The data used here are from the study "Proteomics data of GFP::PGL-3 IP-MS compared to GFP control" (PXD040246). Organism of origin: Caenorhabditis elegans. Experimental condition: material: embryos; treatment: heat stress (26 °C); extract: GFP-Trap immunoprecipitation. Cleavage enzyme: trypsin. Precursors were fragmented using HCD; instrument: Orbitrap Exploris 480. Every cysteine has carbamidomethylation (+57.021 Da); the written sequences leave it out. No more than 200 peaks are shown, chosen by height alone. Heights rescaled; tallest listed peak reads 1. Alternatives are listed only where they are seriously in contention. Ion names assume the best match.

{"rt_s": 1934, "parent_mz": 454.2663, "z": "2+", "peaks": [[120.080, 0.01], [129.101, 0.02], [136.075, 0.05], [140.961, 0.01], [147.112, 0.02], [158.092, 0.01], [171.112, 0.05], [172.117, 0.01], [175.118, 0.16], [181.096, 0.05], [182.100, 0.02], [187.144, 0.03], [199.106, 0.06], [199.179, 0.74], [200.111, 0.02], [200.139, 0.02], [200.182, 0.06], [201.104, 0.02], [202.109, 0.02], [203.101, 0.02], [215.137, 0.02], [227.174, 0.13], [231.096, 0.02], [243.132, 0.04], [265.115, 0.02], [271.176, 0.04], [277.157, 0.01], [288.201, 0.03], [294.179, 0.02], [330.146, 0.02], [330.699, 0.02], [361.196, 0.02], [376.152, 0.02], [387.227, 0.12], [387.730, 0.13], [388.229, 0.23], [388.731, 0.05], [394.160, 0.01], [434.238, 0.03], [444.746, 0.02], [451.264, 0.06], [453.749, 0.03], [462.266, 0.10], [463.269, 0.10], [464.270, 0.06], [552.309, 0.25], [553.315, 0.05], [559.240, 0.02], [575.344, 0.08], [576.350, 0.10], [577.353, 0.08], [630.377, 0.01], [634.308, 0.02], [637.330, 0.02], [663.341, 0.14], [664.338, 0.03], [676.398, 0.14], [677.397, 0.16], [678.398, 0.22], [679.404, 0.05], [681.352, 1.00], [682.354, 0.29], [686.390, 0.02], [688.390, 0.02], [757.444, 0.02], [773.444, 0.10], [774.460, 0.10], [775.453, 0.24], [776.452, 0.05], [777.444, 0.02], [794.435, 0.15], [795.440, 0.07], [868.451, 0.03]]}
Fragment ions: Imm-Y 136.075 | y1-NH3 158.092 | y1 175.118 | a2 199.179 | a2 M+1 200.182 | int ET-CO 203.101 | int IE-CO 215.137 | b2 227.174 | int ET 231.096 | int IE 243.132 | int TY 265.115 | y2-NH3 271.176 | y2 288.201 | int ETY 394.160 | y3-NH3 434.238 | y3 451.264 | y4 552.309 | y4 M+1 553.315 | y5-H2O 663.341 | y5-H2O M+1 664.338 | y5 681.352 | y5 M+1 682.354 | y6 794.435 | y6 M+1 795.440
Best match: LIETYIR
Confidence in the match: firm
Alternative assignments: n/a
Molecular formula: C42H70N10O12
Precursor mass error: +0.6 ppm
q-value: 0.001
From protein: Ribonucleoside-diphosphate reductase small chain (rnr-2, P42170)
Protein's organism: Caenorhabditis elegans
Precursor neutral mass: 906.518 Da